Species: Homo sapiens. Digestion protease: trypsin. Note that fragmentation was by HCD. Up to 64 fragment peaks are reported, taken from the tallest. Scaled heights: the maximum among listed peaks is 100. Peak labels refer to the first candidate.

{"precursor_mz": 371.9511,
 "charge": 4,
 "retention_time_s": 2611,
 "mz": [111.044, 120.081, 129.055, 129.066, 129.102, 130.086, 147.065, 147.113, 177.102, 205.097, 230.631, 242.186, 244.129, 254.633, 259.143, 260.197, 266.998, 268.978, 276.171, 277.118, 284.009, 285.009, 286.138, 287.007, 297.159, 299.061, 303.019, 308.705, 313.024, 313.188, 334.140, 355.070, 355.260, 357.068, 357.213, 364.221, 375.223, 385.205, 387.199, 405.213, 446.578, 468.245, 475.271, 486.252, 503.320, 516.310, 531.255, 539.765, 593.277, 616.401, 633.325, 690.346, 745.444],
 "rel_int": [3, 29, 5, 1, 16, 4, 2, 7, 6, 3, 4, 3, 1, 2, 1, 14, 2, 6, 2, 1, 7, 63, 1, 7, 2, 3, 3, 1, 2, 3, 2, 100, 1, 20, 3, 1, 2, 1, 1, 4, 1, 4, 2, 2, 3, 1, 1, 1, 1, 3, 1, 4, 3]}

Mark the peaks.
imm(F) at 120.081, y1-18 at 129.102, y2 at 260.197, y1 at 147.113, b3 at 405.213, y1-17 at 130.086, y3-18 at 357.213, y6 at 745.444, y2-18 at 242.186, y5 at 616.401, y4 at 503.320, y3 at 375.223, b2 at 276.171, y8^2 at 475.271, int. ELKD at 486.252, int. GFE at 334.140, y6-18^2 at 364.221, b2-17 at 259.143, b5 at 593.277, b3-18 at 387.199, y11^3 at 446.578, y5^2 at 308.705

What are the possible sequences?
FKEMGFELKDIK (confident, 99%)

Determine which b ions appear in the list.
b2, b3 and b5.

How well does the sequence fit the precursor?
The m/z calculates to 371.9509, so the error is +0.5 ppm.